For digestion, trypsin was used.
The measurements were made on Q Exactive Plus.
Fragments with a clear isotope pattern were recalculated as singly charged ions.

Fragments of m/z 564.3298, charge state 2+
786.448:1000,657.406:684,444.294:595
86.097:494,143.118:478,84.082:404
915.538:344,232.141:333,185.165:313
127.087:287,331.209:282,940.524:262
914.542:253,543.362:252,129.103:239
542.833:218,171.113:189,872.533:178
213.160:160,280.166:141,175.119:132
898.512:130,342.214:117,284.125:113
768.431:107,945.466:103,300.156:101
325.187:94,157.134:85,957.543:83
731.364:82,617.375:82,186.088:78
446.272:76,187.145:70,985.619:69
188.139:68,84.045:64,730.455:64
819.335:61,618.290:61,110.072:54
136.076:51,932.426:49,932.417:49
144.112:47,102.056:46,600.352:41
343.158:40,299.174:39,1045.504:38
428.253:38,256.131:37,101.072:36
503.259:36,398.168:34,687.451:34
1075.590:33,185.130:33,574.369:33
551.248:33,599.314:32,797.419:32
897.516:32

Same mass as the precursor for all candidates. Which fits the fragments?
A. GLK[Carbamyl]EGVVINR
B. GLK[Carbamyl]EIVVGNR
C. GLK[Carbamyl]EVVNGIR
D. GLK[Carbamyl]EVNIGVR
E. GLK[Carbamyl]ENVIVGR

Select E (GLK[Carbamyl]ENVIVGR). Matched b and y ions stand at 6 for A, 6 for B, 6 for C, 8 for D and 10 for E.

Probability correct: 90%
Peak identities:
* 175.119 = y1
* 232.141 = y2
* 331.209 = y3
* 444.294 = y4
* 543.362 = y5
* 657.406 = y6
* 786.448 = y7
* 957.543 = y8
* 171.113 = b2
* 342.214 = b3
* 768.431 = y7-H2O
* 940.524 = y8-NH3
* 325.187 = b3-NH3
* 143.118 = a2
* 185.165 = internal VI-CO
* 213.160 = internal VI
* 84.045 = immonium E-H2O
* 86.097 = immonium L/I
* 102.056 = immonium E